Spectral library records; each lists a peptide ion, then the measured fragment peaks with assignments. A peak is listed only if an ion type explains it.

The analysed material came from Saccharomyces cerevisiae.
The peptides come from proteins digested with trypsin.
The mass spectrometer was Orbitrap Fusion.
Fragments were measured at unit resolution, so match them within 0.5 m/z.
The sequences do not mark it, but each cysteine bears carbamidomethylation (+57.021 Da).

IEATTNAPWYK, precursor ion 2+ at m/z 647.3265
(215.15,999) <a(2)>
(243.14,1446) <b(2)>
(310.20,634) <y(2)>
(314.21,931) <b(3)>
(516.36,1299) <b(5)>
(593.38,6066) <y(4)>
(638.07,10000) <precursor-H2O^2>
(701.47,1247) <b(7)>
(778.44,1747) <y(6)>
(879.46,1937) <y(7)>
(880.56,1097) <y(7) 13C>
(980.54,2041) <y(8)>
(981.44,563) <y(8) 13C>
(984.59,1094) <b(9)>
(985.58,736) <b(9) 13C>
(1051.62,3798) <y(9)>
(1052.63,2095) <y(9) 13C>
(1147.72,670) <b(10)>
(1148.66,285) <b(10) 13C>
Match confidence: 99%